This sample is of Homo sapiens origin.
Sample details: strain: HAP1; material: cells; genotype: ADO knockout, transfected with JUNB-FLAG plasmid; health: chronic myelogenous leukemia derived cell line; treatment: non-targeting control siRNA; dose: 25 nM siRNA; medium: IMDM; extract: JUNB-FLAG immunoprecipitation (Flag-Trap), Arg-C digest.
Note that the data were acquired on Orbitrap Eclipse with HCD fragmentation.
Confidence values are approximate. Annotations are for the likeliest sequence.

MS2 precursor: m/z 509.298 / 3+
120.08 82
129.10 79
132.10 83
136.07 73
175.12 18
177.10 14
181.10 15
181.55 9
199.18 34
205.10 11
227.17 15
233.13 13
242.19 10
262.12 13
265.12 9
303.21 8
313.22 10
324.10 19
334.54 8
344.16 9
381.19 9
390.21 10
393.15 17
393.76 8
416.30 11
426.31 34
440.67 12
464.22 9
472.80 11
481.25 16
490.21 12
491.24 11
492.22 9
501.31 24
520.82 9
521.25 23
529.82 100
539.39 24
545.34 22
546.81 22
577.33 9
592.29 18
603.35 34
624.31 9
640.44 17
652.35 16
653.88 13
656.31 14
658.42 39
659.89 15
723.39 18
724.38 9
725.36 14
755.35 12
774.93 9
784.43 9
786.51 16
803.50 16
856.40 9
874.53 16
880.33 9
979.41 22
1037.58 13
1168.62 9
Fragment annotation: 132.10 = y(1), 652.35 = y(6), 723.39 = y(7), 227.17 = b(2), 426.31 = b(4), 539.39 = b(5), 640.44 = b(6), 803.50 = b(7), 874.53 = b(8), 199.18 = a(2), 262.12 = int. GFG, 313.22 = int. LKA, 390.21 = int. KGFG, 120.08 = imm. F, 136.07 = imm. Y
Leading candidate: LLKAITYAKGFGML
How sure: 0.99
Elemental formula: C73H120N16O17S; Theoretical neutral mass: 1524.8738 Da; Matched intensity: 36%; Bonds covered: 7 of 13; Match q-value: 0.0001; Organism: Homo sapiens; Stretches of unproven order: K3-A4, K9-M13